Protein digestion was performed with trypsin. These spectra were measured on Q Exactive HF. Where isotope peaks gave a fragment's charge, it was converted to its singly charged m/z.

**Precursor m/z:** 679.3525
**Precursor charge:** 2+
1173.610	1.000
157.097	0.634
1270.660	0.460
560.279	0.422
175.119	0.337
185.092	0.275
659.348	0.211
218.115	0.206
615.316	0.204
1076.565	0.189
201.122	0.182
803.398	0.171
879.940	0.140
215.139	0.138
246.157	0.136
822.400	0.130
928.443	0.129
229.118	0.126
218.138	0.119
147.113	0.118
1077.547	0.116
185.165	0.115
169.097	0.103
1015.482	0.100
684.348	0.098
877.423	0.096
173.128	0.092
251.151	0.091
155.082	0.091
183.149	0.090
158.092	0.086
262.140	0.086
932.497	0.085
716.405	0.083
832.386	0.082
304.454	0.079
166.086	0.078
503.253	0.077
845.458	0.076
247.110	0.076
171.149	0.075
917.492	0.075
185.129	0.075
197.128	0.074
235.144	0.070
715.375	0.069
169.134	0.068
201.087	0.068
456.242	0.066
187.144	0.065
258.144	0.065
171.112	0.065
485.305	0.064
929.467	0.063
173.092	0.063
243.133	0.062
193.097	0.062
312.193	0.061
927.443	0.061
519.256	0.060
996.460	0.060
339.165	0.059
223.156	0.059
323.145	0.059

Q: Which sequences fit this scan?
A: SPPGSSETVELVR
Match confidence: confident, 99%

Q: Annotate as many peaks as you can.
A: 157.097 is a2, 158.092 is y1-NH3, 175.119 is y1, 185.092 is b2, 339.165 is b4, 932.497 is y8, 1076.565 is y10, 1173.610 is y11, 1270.660 is y12